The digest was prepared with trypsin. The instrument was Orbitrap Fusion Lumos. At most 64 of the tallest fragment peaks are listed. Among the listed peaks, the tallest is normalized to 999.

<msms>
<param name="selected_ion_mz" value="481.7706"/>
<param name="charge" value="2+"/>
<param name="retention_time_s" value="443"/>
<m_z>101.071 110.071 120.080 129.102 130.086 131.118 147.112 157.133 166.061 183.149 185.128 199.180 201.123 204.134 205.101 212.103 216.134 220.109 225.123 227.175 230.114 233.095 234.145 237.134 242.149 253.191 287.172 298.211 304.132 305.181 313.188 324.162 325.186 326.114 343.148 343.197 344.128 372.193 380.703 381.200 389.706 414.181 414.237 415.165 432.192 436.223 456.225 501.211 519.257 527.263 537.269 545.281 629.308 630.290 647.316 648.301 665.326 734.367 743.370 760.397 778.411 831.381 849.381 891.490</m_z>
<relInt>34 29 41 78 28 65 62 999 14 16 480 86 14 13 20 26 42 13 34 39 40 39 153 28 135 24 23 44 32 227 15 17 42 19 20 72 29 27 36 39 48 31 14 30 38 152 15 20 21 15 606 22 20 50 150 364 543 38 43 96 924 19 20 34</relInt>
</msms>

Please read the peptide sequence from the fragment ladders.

The precursor's neutral mass is 961.527 Da, given m/z 481.7706 and charge 2+.

Reading from the C-terminal end, the y series starts at water plus a proton (19.018):
y1 147.112: +128.094 = K
y2 234.145: +87.033 = S
y3 305.181: +71.036 = A
y4 436.223: +131.042 = M
y5 537.269: +101.046 = T
y6 665.326: +128.057 = Q
y7 778.411: +113.085 = L/I
y8 891.490: +113.079 = L/I
End of the y ladder to MH+: 71.04 = A

We read the b series from the N-terminus, starting from a proton (1.007):
b2 185.128: +184.121 = a gap that may be A + L/I (this step gives no order)
b3 298.211: +113.083 = L/I

ALLQTMASK is the matched peptide, and its calculated mass is 961.527 Da. The ladders do not distinguish L from I.

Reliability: 0.99
Identified fragments: immonium Q at 101.071, y1-H2O+ at 129.102, y1-NH3+ at 130.086, y1+ at 147.112, a2+ at 157.133, b2+ at 185.128, internal LL-CO at 199.180, internal TM-CO at 205.101, internal QT-H2O at 212.103, y2-H2O+ at 216.134, internal LL at 227.175, internal QT at 230.114, internal TM at 233.095, y2+ at 234.145, internal LQ at 242.149, y3-H2O+ at 287.172, b3+ at 298.211, internal TMA at 304.132, y3+ at 305.181, y6-H2O++ at 324.162, internal LQT-H2O at 325.186, internal LQT at 343.197, y7-H2O++ at 380.703, y7-NH3++ at 381.200, y7++ at 389.706, internal QTMA at 432.192, y4+ at 436.223, y5-H2O+ at 519.257, y5+ at 537.269, y6-H2O+ at 647.316, y6-NH3+ at 648.301, y6+ at 665.326, y7-H2O+ at 760.397, y7+ at 778.411, y8+ at 891.490